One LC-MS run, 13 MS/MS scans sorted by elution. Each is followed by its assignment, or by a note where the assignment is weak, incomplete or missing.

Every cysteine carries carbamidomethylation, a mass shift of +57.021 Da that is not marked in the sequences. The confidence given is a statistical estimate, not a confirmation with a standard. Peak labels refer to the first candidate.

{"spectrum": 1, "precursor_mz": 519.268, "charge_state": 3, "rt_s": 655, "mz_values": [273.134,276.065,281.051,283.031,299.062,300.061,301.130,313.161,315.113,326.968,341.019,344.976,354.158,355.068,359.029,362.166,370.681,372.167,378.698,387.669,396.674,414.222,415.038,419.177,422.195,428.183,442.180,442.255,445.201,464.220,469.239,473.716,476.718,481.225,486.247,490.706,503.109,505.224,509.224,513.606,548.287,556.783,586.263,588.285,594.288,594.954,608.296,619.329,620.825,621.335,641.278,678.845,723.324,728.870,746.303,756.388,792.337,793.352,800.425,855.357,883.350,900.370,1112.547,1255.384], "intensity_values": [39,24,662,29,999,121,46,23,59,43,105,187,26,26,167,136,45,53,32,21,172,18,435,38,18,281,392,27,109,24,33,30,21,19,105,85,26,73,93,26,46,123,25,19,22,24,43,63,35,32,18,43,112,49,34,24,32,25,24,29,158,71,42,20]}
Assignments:
556.783,y10++
486.247,y13+++
619.329,y5
728.870,y13++
548.287,y4
1112.547,y10
620.825,y11++
469.239,b9++
378.698,y6++
513.606,parent-NH3+++
800.425,b8
756.388,y6
313.161,b6-NH3++
414.222,y7++
Call: VSEKPTSAHAMIER - 85%
Share of listed intensity explained: 11%
Protein match: exoribonuclease II (MXAN_0024, Q1DGB6)
Protein's organism: Myxococcus xanthus

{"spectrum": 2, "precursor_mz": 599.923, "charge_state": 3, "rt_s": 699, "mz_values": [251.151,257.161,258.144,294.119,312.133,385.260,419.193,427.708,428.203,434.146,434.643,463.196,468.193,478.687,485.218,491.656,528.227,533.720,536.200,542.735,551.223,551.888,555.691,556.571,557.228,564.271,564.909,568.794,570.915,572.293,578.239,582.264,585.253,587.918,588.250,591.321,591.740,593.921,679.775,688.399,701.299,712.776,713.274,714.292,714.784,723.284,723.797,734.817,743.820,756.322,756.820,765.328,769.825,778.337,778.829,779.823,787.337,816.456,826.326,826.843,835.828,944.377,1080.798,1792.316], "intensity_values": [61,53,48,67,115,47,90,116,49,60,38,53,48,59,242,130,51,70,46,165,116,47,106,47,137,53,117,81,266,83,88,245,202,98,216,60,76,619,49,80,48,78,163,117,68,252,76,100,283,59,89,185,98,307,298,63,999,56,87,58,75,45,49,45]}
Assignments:
787.337,y15++
593.921,parent-H2O+++
778.337,y15-H2O++
778.829,y15-NH3++
743.820,y14++
570.915,y16+++
542.735,y10++
491.656,b9++
714.292,b7
312.133,b3
555.691,b10++
734.817,y14-H2O++
826.326,b16++
688.399,y7
712.776,b14++
591.740,y11-NH3++
533.720,y10-H2O++
294.119,b3-H2O
434.146,b8++
816.456,y8
257.161,y2-H2O
468.193,b5-H2O
258.144,y2-NH3
Call: SHSSSLDDDQATAAVQK with a calcium ion in place of two protons (+37.947 Da) (unlocalised) - 90%
Protein match: Translation initiation factor IF-2 (infB, Q1DAM6)
Protein's organism: Myxococcus xanthus

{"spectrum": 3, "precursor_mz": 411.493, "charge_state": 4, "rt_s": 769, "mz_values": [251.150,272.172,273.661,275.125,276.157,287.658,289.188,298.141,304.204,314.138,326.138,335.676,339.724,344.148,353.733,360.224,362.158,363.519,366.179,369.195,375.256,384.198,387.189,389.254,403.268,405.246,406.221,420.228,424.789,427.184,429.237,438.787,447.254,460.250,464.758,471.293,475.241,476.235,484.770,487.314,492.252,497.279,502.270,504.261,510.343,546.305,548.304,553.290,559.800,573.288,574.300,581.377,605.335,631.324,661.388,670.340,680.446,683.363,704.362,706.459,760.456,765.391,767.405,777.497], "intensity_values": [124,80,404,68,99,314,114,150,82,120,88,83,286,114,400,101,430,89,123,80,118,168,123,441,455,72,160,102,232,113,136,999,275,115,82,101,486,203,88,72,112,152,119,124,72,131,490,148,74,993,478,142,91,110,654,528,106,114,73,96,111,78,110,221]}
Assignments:
438.787,b9++
573.288,y5
670.340,y6
403.268,b8++
353.733,b7++
476.235,y4
384.198,y7++
298.141,internal PAE
387.189,y3-H2O
460.250,y9-H2O++
427.184,internal PAEE
767.405,y7
276.157,y2
706.459,b7
335.676,y6++
304.204,b6++
510.343,b5
487.314,b10++
Call: K(me)KAPAPVVAPPPAEEK - 45%; or KK(me)APAPVVAPPPAEEK - 45%
Protein match: Vegetative protein (MXAN_7355, Q1CVW0)
Protein's organism: Myxococcus xanthus

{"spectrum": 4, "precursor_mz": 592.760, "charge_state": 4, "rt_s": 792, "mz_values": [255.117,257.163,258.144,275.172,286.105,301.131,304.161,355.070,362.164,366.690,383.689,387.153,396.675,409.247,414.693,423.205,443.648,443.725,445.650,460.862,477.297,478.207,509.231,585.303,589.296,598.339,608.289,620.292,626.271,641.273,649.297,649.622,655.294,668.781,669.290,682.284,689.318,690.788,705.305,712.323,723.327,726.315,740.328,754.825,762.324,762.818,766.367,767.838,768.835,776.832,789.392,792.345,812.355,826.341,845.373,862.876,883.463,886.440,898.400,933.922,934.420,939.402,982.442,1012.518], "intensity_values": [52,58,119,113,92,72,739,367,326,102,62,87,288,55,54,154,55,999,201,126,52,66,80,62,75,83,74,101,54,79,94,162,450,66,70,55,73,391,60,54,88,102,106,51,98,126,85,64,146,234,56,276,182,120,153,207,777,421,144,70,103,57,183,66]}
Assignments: nothing assigned
Call: unidentified

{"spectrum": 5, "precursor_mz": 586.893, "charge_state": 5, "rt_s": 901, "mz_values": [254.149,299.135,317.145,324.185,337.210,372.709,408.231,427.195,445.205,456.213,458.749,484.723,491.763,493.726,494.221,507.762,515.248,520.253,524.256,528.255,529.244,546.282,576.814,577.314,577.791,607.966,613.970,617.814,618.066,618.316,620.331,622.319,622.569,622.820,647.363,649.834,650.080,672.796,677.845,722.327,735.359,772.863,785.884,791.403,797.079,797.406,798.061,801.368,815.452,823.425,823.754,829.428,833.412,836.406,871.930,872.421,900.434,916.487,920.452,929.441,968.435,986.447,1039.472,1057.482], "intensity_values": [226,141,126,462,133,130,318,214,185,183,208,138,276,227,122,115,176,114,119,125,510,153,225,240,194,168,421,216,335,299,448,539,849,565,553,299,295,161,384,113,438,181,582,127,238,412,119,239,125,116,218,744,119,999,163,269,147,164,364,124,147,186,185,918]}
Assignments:
836.406,y16++
829.428,y24+++
785.884,y15++
647.363,internal PPRPAQ
620.331,y12++
735.359,y14++
613.970,y18+++
677.845,y13++
920.452,y18++
491.763,y9++
577.314,y11++ isotope
797.079,y23+++
576.814,y11++
427.195,b5-H2O
445.205,b5
871.930,y17++
546.282,b11++
299.135,b4-H2O
337.210,y6++
317.145,b4
524.256,y15+++
Call: ASASQPPRPAQPATTDDSGLGHDAASLRR - 90%
Share of listed intensity explained: 40%
Protein match: Alpha-1,4 glucan phosphorylase (glgP, Q1D055)
Protein's organism: Myxococcus xanthus

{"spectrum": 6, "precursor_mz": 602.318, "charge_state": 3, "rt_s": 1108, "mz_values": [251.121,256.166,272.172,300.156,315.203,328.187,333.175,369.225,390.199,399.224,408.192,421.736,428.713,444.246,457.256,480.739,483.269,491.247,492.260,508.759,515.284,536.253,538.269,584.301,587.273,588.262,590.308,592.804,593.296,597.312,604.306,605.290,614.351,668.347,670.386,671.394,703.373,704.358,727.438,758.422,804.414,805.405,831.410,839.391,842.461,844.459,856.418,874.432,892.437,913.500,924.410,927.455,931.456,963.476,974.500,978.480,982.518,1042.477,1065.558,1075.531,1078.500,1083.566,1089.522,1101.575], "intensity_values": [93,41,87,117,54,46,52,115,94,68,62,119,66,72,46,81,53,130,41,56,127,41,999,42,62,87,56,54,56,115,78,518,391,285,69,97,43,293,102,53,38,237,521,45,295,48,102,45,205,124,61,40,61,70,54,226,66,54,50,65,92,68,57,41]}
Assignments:
605.290,y6
614.351,b6
842.461,b8
704.358,y7
805.405,y8
892.437,y9
491.247,y5
515.284,b5
913.500,b9
421.736,b8++
300.156,internal VEA
727.438,b7
390.199,y4
1078.500,y11
588.262,y6-NH3
444.246,b4
963.476,y10
1083.566,b11-H2O
399.224,internal VEAV
982.518,b10-H2O
587.273,y6-H2O
315.203,b3
333.175,y3
457.256,b9++
328.187,internal VLD
874.432,y9-H2O
1101.575,b11
492.260,b10-NH3++
Call: SKVEAVLDASTVNTGN(deam)AK - 85%
Share of listed intensity explained: 47%
Protein match: YceI-like family protein (MXAN_5877, Q1D009)
Protein's organism: Myxococcus xanthus

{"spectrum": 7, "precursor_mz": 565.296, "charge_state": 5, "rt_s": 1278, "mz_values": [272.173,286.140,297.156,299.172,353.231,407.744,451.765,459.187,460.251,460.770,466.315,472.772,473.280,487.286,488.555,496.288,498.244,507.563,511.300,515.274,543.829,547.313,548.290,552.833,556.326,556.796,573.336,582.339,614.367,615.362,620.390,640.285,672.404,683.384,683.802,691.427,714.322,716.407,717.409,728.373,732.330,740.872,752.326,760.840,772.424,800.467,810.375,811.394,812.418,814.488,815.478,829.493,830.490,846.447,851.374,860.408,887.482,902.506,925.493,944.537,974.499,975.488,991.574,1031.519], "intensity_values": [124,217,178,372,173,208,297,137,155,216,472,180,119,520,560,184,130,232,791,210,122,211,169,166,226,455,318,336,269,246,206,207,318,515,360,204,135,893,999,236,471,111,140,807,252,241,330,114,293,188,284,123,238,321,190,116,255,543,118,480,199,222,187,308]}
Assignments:
760.840,y14++
488.555,y13+++
487.286,b10-H2O++
466.315,b4
732.330,y13++
683.802,y12++
810.375,y15++
451.765,b9-H2O++
507.563,y14+++
460.770,b9++
640.285,y11++
620.390,b6
691.427,b7
851.374,y7
991.574,b10
496.288,b10++
353.231,b3
552.833,b11++
752.326,y14-NH3++
714.322,y6
498.244,y4
543.829,b11-H2O++
Call: RPVIPGAQTAIVVGPSGEEIHTDEHGR - 99%
Share of listed intensity explained: 34%
Protein match: Rhs element Vgr family protein (MXAN_4800, Q1D312)
Protein's organism: Myxococcus xanthus

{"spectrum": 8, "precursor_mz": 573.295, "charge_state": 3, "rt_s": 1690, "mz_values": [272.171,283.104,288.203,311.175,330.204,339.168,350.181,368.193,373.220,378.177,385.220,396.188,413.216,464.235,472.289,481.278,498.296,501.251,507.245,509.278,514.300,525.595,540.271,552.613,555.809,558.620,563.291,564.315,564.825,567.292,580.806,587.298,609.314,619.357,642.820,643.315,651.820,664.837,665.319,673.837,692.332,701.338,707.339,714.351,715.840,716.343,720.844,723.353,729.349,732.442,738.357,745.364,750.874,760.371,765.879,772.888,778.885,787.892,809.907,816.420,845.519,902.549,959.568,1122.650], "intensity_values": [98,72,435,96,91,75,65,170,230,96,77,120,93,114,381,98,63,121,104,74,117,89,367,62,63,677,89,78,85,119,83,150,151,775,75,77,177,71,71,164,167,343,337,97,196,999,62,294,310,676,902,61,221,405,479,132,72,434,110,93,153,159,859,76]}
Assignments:
288.203,y2
760.371,y13++
540.271,y14+++
567.292,parent-H2O+++
514.300,y4
464.235,y12+++
809.907,y14++
507.245,y13+++
1122.650,y10
Call: VVEETPSPILTPELR plus a calcium ion in place of two protons (+37.947 Da), site not determined - 35%

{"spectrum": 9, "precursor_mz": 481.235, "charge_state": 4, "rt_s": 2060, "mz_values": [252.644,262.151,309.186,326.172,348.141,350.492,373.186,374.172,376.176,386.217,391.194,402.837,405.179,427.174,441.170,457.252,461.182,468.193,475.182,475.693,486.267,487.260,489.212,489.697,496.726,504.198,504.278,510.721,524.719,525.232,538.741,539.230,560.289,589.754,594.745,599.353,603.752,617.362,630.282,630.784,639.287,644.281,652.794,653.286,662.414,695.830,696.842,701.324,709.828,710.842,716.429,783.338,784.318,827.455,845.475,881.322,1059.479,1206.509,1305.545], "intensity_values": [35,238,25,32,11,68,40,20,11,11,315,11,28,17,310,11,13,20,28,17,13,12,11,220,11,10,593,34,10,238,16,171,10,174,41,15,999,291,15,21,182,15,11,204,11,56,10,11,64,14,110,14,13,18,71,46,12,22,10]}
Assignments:
504.278,y4
391.194,y3
617.362,y5
262.151,y2
716.429,y6
845.475,y7
881.322,b9
373.186,y3-H2O
252.644,y4++
326.172,internal PVE
309.186,y5++
1206.509,b12
374.172,y3-NH3
827.455,y7-H2O
599.353,y5-H2O
486.267,y4-H2O
487.260,y4-NH3
1305.545,b13
Call: GEVSVQAGDPVEVLLESR and a calcium ion in place of two protons (+37.947 Da), position not fixed by the fragments - 40%

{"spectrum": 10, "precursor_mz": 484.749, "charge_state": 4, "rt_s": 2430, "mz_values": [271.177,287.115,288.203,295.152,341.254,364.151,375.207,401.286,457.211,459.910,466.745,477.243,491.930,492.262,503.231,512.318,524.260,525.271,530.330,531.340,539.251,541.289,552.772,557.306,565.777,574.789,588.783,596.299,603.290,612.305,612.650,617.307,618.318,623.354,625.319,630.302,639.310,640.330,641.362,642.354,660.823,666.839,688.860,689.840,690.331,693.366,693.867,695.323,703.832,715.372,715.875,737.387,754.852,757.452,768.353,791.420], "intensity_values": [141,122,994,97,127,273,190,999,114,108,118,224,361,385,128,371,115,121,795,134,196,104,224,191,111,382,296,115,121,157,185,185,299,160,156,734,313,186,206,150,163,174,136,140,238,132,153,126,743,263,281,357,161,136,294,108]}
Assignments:
401.286,y3
288.203,y2
530.330,y4
512.318,y4-H2O
737.387,y13++
639.310,b6-H2O
364.151,b3
640.330,y11++
271.177,y2-NH3
688.860,y12++
541.289,y9++
Call: TDFVPPPTLAVTEELLR, carrying a calcium ion in place of two protons (+37.947 Da) at an undetermined site - 90%

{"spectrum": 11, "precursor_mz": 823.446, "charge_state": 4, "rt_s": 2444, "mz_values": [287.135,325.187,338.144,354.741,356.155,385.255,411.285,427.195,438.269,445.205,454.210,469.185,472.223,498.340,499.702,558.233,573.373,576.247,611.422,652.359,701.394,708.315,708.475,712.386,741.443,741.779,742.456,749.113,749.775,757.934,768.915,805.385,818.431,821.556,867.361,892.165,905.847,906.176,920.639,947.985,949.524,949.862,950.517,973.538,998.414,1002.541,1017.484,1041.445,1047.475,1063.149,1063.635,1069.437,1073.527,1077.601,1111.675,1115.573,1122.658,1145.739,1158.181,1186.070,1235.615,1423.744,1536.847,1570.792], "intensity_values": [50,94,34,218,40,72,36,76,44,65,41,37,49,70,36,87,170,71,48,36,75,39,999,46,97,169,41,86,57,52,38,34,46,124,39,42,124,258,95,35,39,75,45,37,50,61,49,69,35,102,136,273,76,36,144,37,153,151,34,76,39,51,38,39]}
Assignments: nothing assigned
Call: not identified

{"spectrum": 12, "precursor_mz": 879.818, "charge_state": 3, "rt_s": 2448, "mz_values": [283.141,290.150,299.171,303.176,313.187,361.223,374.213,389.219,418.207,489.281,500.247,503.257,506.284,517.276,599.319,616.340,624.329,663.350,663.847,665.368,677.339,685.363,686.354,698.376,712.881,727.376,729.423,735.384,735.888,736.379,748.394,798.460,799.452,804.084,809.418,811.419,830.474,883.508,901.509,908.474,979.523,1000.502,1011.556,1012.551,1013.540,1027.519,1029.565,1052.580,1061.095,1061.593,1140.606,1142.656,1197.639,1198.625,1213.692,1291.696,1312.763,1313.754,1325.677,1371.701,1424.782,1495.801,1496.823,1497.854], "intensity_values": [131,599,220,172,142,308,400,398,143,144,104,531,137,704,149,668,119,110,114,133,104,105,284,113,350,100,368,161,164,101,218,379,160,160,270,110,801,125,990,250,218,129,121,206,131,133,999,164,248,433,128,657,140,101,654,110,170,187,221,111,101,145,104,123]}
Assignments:
1029.565,y10
901.509,y9
830.474,y8
517.276,b5
616.340,y6
1142.656,y11
1213.692,y12
290.150,b3
503.257,y5
1061.593,y21++ isotope
374.213,y4
389.219,b4
798.460,b8
729.423,y7
361.223,a4
1061.095,y21++
1325.677,b13
299.171,internal AVQ
1012.551,y20++
303.176,y3
1312.763,y13
1052.580,y21-NH3++
599.319,y6-NH3
1495.801,b15
489.281,a5
313.187,internal AIQ
1197.639,b12
506.284,y10-H2O++
1027.519,b10
1140.606,b11
883.508,y9-H2O
1497.854,y15
1011.556,y10-H2O
685.363,b7
500.247,b5-NH3
Call: FAAVQPAINN(deam)LGQVAIQATLLEAAGR - 55%; or FAAVQPAIN(deam)NLGQVAIQATLLEAAGR - 40%
Protein match: MYXO-CTERM domain-containing protein (MXAN_5453, Q1D177)
Protein's organism: Myxococcus xanthus

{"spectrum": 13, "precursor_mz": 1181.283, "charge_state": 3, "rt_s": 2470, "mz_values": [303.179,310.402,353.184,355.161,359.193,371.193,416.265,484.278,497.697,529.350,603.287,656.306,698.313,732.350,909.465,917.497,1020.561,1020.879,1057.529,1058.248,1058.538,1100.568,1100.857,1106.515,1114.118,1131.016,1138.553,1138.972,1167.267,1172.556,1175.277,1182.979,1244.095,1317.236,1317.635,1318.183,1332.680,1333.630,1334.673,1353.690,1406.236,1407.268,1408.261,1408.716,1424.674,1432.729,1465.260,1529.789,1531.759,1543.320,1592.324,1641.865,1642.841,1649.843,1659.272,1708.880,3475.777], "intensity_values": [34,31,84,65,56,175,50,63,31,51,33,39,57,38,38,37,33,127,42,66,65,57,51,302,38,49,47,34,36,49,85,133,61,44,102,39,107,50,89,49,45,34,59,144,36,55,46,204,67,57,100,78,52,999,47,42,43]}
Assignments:
1649.843,b30++
1529.789,y28++
371.193,b3
1592.324,b29++
1175.277,parent-H2O+++
353.184,b3-H2O
484.278,b4
1100.568,y30+++
359.193,y3
1642.841,b16
1406.236,b26++
732.350,b6
Call: ELQLPEQASQGVVLGALLTTRPQVMECLVDPK + a sodium ion in place of a proton (+21.982 Da) (site open) - 40%

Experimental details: Sample origin: Myxococcus xanthus DK 1622. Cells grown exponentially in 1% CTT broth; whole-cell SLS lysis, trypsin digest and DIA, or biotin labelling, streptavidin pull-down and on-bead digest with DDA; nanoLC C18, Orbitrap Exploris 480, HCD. Sample conditions: strain: DK1622 background; material: cells. Protein cleavage by trypsin. The fragmentation method was HCD, and the measurements were made on Orbitrap Exploris 480.